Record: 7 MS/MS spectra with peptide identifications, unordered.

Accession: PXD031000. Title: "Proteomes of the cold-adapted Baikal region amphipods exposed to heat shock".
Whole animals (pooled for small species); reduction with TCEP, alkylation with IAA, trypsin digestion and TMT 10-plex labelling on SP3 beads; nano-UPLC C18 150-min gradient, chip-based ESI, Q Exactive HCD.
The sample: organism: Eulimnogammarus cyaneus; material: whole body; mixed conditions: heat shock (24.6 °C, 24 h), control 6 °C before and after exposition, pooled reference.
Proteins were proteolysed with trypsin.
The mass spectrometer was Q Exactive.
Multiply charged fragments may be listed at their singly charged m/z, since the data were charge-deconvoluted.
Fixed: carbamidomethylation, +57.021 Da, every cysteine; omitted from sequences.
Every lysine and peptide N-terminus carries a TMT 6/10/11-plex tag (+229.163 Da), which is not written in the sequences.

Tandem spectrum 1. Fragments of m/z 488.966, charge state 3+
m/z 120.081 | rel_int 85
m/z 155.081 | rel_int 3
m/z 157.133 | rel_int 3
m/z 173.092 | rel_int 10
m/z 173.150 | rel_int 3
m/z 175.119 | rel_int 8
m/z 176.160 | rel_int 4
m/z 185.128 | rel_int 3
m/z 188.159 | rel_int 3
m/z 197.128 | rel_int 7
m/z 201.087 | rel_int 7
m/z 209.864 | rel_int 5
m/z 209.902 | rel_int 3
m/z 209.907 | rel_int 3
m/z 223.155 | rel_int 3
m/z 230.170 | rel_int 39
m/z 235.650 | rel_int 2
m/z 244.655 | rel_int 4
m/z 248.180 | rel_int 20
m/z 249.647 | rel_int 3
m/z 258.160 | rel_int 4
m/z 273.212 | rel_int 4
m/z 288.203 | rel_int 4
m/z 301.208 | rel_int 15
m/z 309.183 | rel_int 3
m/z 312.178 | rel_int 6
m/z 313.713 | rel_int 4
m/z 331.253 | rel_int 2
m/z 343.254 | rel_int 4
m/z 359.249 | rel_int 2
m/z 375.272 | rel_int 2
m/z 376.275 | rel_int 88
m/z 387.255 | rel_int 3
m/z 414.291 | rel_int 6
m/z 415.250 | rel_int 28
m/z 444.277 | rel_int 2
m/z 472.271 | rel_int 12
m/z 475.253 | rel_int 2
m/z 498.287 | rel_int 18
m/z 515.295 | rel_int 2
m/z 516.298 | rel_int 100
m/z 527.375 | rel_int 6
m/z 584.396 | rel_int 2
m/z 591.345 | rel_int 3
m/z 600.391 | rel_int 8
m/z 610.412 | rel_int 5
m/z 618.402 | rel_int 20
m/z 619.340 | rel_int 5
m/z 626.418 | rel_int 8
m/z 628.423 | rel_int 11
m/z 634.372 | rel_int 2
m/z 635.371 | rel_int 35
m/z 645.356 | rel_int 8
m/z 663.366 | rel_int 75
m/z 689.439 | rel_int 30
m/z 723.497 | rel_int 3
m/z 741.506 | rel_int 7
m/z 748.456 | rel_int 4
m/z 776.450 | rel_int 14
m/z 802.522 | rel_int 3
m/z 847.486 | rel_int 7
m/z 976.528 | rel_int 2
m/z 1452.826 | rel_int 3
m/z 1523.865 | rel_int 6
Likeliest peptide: ANTFIAELK (prob. 0.99)
Peak assignments: 516.298 = b(3), 376.275 = y(1), 120.081 = immonium F, 663.366 = b(4), 230.170 = intact tag, 635.371 = a(4), 689.439 = y(4), 415.250 = b(2), 618.402 = y(3), 498.287 = b(3)-H2O, 301.208 = b(1), 776.450 = b(5), 173.092 = AE-CO internal, 645.356 = b(4)-H2O, 600.391 = y(3)-H2O, 847.486 = b(6), 201.087 = AE internal, 273.212 = a(1), 748.456 = a(5), 185.128 = IA internal, 387.255 = a(2), 802.522 = y(5), 157.133 = IA-CO internal, 976.528 = b(7), 359.249 = y(1)-NH3

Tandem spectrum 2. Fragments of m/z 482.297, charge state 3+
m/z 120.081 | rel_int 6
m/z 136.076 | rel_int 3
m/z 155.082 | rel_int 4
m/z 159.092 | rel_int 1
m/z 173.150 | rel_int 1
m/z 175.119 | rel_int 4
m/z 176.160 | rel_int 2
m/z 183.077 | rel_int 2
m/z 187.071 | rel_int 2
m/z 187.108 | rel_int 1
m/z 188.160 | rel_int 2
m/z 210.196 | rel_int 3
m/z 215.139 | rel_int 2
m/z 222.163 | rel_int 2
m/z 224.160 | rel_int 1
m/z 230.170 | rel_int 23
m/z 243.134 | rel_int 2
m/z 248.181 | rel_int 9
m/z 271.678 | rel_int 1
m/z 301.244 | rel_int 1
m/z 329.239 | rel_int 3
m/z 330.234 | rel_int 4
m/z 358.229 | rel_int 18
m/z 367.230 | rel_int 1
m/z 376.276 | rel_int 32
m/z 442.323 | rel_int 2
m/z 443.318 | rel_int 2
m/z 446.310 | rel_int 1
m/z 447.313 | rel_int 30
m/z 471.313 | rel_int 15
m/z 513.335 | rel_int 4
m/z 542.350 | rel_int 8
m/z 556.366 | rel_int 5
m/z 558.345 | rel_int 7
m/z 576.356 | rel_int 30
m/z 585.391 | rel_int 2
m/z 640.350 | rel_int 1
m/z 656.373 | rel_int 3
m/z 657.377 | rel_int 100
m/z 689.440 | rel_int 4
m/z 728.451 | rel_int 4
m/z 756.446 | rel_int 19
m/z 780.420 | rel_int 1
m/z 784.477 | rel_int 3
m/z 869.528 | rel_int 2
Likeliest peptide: QIADVIEAK (prob. 0.99)
Peak assignments: 657.377 = b(4), 376.276 = y(1), 447.313 = y(2), 576.356 = y(3), 230.170 = intact tag, 756.446 = b(5), 358.229 = b(1), 471.313 = b(2), 542.350 = b(3), 558.345 = y(3)-H2O, 689.440 = y(4), 728.451 = a(5), 330.234 = a(1), 443.318 = a(2), 215.139 = IE-CO internal, 243.134 = IE internal, 187.071 = AD internal, 869.528 = b(6), 224.160 = y(2)²⁺, 640.350 = b(4)-NH3

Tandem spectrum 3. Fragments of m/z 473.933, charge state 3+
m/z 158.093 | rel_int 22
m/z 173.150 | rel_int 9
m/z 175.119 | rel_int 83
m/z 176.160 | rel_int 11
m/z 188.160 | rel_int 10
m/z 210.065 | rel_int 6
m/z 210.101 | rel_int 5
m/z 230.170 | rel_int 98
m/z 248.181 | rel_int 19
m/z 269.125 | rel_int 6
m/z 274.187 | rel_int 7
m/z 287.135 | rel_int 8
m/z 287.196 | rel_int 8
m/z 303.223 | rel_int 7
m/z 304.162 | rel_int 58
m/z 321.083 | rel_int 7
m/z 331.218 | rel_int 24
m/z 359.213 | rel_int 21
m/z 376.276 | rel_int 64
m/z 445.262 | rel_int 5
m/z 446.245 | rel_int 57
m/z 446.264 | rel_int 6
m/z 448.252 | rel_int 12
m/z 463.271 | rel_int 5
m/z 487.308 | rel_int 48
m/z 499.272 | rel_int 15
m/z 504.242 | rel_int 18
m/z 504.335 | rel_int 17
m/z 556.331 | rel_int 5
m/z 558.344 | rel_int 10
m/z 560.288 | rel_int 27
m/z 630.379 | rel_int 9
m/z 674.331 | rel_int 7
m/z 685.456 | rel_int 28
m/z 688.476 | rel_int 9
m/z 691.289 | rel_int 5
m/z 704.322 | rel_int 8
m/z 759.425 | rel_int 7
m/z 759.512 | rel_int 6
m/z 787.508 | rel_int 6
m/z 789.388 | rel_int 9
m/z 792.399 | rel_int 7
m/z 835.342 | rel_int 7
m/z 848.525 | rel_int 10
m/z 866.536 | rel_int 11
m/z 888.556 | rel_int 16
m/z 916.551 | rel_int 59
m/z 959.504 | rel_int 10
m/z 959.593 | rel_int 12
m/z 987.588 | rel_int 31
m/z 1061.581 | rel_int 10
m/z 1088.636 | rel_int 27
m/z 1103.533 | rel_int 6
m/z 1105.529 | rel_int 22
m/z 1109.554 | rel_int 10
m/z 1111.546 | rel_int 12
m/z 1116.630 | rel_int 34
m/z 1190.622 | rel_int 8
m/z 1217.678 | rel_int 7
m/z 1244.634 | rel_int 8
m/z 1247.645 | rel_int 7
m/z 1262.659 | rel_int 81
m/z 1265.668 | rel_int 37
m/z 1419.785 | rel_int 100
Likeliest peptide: EKAEAEER (prob. 0.99)
Peak assignments: 1419.785 = p, 230.170 = intact tag, 175.119 = y(1), 916.551 = b(4), 304.162 = y(2), 1116.630 = b(6), 987.588 = b(5), 1088.636 = a(6), 331.218 = a(1), 158.093 = y(1)-NH3, 359.213 = b(1), 504.242 = y(4), 888.556 = a(4), 959.593 = a(5), 558.344 = KAE internal, 1061.581 = y(7), 688.476 = a(2), 287.135 = y(2)-NH3, 704.322 = y(6), 787.508 = b(3), 759.512 = a(3)

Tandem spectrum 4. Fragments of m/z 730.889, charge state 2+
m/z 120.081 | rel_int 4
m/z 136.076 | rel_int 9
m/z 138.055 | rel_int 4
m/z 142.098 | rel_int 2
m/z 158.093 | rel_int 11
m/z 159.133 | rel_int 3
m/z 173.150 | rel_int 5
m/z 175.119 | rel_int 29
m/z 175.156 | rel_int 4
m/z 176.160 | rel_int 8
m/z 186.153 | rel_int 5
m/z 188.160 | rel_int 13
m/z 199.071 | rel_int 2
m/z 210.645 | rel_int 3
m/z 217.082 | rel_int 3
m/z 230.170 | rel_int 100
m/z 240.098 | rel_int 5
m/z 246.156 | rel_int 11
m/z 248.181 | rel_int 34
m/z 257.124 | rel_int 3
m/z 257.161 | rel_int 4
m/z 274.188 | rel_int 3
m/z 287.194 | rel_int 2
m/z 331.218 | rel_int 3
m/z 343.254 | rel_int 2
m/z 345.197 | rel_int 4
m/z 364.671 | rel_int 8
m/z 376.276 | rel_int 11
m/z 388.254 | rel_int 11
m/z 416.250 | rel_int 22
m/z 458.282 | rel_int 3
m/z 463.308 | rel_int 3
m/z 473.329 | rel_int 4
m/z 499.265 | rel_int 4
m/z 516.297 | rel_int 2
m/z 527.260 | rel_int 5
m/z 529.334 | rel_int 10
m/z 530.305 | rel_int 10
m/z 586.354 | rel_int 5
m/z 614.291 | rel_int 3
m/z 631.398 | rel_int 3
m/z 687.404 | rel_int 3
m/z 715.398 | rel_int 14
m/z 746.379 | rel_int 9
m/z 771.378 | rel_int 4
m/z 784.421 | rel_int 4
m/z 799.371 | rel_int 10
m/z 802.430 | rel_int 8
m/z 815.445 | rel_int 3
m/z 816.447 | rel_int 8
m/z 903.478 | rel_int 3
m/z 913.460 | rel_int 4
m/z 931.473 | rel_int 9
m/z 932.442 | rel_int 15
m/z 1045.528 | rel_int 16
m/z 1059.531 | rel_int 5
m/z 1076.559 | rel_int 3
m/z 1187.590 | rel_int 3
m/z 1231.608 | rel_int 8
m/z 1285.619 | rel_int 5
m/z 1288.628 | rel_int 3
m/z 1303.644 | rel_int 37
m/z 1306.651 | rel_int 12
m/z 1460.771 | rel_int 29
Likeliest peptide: WLGESEQQVR (prob. 0.99)
Peak assignments: 230.170 = intact tag, 175.119 = y(1), 1460.771 = p, 416.250 = b(1), 1045.528 = y(9), 932.442 = y(8), 715.398 = b(4), 388.254 = a(1), 158.093 = y(1)-NH3, 529.334 = b(2), 530.305 = y(4), 746.379 = y(6), 931.473 = b(6), 802.430 = b(5), 1059.531 = b(7), 586.354 = b(3), 913.460 = b(6)-H2O, 257.161 = y(2)-NH3, 784.421 = b(5)-H2O, 687.404 = a(4), 1187.590 = b(8), 903.478 = a(6), 274.188 = y(2)

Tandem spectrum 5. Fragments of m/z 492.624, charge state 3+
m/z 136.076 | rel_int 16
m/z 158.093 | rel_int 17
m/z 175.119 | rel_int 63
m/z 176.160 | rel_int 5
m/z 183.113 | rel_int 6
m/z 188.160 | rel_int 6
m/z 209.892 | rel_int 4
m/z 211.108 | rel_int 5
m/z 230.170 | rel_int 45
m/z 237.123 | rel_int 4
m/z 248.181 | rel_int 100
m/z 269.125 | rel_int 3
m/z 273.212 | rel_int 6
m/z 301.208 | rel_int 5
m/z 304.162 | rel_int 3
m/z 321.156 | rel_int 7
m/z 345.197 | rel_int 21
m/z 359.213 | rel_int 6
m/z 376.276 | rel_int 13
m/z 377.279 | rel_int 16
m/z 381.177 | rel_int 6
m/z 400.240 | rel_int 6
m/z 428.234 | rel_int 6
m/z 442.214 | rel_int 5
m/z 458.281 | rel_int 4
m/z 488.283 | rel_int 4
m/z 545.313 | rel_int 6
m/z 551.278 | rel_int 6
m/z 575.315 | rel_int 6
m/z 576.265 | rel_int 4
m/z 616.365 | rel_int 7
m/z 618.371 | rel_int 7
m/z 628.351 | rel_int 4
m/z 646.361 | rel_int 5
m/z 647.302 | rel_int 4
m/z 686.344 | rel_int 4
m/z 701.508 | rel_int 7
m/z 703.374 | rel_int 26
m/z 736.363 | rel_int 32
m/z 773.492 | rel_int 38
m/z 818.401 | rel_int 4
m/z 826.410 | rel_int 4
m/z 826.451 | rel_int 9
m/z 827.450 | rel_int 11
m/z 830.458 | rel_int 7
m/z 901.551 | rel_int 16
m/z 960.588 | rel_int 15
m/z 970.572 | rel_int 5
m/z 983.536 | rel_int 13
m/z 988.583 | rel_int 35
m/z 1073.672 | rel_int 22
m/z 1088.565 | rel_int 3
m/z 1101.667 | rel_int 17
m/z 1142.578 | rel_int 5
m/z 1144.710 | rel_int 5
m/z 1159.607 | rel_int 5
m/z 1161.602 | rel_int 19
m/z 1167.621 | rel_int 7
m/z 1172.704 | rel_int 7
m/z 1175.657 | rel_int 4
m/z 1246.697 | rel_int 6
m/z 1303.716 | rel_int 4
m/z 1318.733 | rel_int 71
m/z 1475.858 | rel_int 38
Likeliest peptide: AKDQSLAER (prob. 0.99)
Peak assignments: 175.119 = y(1), 230.170 = intact tag, 773.492 = b(3), 1475.858 = p, 988.583 = b(5), 703.374 = y(6), 1073.672 = a(6), 158.093 = y(1)-NH3, 1101.667 = b(6), 901.551 = b(4), 960.588 = a(5), 1172.704 = b(7), 575.315 = y(5), 273.212 = a(1), 301.208 = b(1), 970.572 = b(5)-H2O, 1144.710 = a(7), 818.401 = y(7), 1175.657 = y(8), 488.283 = y(4), 686.344 = y(6)-NH3, 304.162 = y(2)

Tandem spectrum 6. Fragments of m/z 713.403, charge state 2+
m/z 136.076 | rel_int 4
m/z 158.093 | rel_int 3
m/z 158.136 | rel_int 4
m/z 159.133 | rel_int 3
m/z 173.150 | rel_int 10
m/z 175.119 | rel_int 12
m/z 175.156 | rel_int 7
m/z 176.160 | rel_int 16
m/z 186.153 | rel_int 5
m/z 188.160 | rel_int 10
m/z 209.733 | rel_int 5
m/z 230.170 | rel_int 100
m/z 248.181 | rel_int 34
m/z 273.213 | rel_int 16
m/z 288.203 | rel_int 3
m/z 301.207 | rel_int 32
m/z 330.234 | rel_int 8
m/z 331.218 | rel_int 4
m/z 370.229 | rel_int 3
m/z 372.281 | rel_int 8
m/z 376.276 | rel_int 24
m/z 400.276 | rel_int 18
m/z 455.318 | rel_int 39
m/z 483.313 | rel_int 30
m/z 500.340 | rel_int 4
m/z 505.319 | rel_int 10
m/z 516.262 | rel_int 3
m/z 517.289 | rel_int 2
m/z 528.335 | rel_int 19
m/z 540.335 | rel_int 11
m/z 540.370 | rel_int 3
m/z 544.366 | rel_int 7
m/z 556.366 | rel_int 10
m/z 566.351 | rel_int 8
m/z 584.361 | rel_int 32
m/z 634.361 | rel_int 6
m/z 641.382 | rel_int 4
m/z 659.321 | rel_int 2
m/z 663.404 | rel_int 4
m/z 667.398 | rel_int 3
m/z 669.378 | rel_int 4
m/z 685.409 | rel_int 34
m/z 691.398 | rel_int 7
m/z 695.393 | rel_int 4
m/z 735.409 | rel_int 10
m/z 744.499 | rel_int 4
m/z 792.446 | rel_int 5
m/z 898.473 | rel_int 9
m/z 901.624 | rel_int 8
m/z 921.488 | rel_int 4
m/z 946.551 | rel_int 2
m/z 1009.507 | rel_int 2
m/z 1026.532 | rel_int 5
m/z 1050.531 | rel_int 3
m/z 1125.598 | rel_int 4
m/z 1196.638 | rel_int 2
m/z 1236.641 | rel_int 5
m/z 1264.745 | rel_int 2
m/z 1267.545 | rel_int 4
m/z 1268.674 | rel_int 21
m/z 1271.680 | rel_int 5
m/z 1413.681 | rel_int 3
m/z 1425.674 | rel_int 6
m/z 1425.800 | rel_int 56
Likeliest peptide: AVQYTEEK (prob. 0.99)
Peak assignments: 230.170 = intact tag, 1425.800 = p, 301.207 = b(1), 376.276 = y(1), 528.335 = b(3), 400.276 = b(2), 273.213 = a(1), 505.319 = y(2), 735.409 = y(4), 898.473 = y(5), 372.281 = a(2), 691.398 = b(4), 634.361 = y(3), 792.446 = b(5), 1026.532 = y(6), 1125.598 = y(7), 136.076 = immonium Y, 500.340 = a(3), 921.488 = b(6), 663.404 = a(4), 1050.531 = b(7), 1009.507 = y(6)-NH3

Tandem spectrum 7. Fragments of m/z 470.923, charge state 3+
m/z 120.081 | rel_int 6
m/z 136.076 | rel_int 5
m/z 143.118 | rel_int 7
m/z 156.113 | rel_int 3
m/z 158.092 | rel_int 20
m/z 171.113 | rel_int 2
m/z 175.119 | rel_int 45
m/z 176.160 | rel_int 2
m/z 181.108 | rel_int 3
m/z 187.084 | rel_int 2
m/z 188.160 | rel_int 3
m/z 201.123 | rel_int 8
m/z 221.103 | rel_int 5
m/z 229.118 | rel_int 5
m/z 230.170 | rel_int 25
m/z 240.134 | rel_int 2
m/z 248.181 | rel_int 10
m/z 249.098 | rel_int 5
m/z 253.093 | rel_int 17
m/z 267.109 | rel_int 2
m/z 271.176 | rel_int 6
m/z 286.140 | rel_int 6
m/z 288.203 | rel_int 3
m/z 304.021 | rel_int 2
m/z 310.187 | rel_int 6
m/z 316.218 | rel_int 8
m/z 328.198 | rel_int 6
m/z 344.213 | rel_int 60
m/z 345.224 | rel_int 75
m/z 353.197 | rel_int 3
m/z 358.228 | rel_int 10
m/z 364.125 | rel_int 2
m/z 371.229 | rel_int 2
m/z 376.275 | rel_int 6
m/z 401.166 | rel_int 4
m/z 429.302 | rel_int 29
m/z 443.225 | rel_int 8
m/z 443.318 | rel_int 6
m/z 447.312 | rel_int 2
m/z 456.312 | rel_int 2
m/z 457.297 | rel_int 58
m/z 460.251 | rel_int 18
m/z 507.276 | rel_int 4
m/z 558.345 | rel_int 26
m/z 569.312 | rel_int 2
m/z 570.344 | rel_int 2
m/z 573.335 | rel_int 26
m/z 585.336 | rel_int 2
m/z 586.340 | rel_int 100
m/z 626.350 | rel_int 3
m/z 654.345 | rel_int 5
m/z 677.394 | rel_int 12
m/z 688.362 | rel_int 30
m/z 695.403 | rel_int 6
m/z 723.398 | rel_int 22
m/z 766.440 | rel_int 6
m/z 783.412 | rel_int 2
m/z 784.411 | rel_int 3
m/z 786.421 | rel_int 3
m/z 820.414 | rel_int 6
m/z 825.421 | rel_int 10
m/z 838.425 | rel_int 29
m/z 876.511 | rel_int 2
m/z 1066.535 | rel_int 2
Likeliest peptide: NLEHDIDGLR (prob. 0.99)
Peak assignments: 586.340 = b(3), 345.224 = y(3), 344.213 = b(1), 457.297 = b(2), 175.119 = y(1), 688.362 = y(6), 838.425 = b(5), 429.302 = a(2), 558.345 = a(3), 573.335 = y(5), 230.170 = intact tag, 723.398 = b(4), 158.092 = y(1)-NH3, 460.251 = y(4), 253.093 = HD internal, 825.421 = y(7), 201.123 = DI-CO internal, 316.218 = a(1), 443.225 = y(4)-NH3, 143.118 = GL-CO internal, 328.198 = y(3)-NH3, 820.414 = b(5)-H2O, 286.140 = IDG internal, 271.176 = y(2)-NH3, 695.403 = a(4), 229.118 = DI internal, 249.098 = EH-H2O internal, 401.166 = DIDG internal, 353.197 = b(4)-H2O²⁺, 288.203 = y(2), 171.113 = GL internal, 267.109 = EH internal, 569.312 = b(3)-NH3, 1066.535 = b(7)